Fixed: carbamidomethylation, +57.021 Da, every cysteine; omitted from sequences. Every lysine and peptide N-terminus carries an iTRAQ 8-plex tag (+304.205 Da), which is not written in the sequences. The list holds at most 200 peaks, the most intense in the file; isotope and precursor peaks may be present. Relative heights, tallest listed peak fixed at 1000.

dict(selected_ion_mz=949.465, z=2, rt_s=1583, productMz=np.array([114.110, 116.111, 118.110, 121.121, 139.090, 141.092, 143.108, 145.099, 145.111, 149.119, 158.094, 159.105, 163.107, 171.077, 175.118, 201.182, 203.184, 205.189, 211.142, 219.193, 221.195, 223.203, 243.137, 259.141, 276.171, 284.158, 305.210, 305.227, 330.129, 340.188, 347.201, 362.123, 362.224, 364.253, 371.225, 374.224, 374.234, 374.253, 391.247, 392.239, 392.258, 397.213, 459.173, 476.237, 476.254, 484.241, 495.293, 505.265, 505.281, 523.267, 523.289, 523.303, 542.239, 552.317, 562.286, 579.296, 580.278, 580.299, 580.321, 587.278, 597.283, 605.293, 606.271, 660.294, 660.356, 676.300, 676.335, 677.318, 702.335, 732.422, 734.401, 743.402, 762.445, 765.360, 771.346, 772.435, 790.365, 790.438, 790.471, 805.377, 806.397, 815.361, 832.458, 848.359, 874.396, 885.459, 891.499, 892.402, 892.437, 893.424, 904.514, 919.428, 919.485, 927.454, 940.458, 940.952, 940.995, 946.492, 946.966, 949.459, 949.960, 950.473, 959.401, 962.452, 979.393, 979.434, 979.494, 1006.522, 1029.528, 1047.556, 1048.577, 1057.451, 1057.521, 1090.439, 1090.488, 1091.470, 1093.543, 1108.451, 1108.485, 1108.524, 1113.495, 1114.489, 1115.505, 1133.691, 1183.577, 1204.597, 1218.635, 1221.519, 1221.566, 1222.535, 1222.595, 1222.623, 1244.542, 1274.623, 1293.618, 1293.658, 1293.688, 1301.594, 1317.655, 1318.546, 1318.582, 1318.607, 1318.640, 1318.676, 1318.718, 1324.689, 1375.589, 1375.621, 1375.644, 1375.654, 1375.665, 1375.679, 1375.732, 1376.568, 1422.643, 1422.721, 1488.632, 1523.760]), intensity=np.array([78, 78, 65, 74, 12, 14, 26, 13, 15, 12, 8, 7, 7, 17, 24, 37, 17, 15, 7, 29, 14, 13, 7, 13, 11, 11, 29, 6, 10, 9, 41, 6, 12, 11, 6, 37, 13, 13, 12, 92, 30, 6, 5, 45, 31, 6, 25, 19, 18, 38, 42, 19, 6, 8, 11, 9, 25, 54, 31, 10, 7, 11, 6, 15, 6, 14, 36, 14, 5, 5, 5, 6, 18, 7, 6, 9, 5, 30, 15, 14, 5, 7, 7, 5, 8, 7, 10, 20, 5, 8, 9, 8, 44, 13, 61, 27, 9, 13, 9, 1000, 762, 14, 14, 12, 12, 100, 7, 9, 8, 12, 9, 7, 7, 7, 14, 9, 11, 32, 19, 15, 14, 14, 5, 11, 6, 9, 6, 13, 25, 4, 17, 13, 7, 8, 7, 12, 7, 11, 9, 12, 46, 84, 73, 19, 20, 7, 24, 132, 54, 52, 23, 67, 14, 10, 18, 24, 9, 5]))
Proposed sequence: SMGPLESSEAEEATR
Confidence: 99%
PTMs: only the fixed ones
Elemental formula: C70[13C]7H128N21[15N]O31S
Intensity explained: 65%
Cleavages seen: 14 of 14
From protein: Ribosome receptor lysine/proline rich domain-containing protein (RRBP1, A0ABI7VW53)
Organism: Felis catus
Residues whose order the peaks leave open: none
Fragment assignments:
  114.110 reporter ion
  116.111 reporter ion
  118.110 reporter ion
  121.121 reporter ion
  158.094 y1-NH3
  175.118 y1
  259.141 y2-NH3
  276.171 y2
  330.129 internal EAE
  340.188 internal PLE
  347.201 y3
  364.253 a1
  392.239 b1
  459.173 internal EAEE
  476.254 y4
  495.293 a2
  505.281 b2-H2O
  523.289 b2
  552.317 a3
  562.286 b3-H2O
  580.299 b3
  587.278 y5-H2O
  605.293 y5
  676.335 y6
  762.445 a5
  772.435 b5-H2O
  790.438 b5
  805.377 y7
  874.396 y8-H2O
  892.402 y8
  919.485 b6
  940.458 precursor-H2O++
  940.952 precursor-H2O++ 13C
  949.459 precursor++
  949.960 precursor++ 13C
  979.434 y9
  1006.522 b7
  1090.488 y10-H2O
  1091.470 y10-NH3
  1093.543 b8
  1108.485 y10
  1204.597 b9-H2O
  1221.566 y11
  1222.595 b9
  1293.618 b10
  1301.594 y12-NH3
  1318.607 y12
  1375.644 y13

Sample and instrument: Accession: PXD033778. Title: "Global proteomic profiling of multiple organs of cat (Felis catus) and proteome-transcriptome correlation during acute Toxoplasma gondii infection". The sample under study is from Felis catus. The protease used was trypsin. Acquired on TripleTOF 5600.